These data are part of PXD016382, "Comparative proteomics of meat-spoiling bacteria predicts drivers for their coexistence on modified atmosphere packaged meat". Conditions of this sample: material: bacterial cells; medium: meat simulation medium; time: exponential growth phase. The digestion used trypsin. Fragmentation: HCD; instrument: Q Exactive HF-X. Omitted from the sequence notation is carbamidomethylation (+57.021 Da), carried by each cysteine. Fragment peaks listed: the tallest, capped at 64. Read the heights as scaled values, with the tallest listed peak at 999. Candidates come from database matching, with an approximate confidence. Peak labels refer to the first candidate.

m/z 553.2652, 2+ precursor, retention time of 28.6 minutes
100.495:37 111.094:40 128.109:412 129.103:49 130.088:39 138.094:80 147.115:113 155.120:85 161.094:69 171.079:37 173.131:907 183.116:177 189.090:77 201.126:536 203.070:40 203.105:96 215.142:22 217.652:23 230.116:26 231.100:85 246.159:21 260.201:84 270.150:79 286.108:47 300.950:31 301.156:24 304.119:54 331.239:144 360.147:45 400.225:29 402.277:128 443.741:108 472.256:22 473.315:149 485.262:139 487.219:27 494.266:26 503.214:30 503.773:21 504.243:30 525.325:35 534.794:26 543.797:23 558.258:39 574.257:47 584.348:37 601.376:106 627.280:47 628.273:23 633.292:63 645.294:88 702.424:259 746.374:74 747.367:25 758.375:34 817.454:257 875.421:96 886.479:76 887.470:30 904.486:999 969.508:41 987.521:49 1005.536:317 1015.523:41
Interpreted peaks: y2 (246.159); y4 (504.243); y5 (633.292); y6 (746.374); y7 (875.421); b2 (231.100); b3 (360.147); y4-NH3 (487.219); a2 (203.105)
Hits:
1. TEEIEEEAR | high
Mods: none
Formula: C44H72N12O21
Calculated mass: 1104.4935 Da
Mass error: +20.2 ppm
Explained intensity: 8%
Bonds covered: 5 of 8
Residues the ladder does not order: T1-E2, A8-R9
Likely co-fragmented peptide: VTSDTQAAALK [z=2] - y1 (147.115); b2 (201.126); y2 (260.201); y3 (331.239); y4 (402.277); y5 (473.315); y6 (601.376); y7 (702.424); y8 (817.454); y9 (904.486); y10 (1005.536)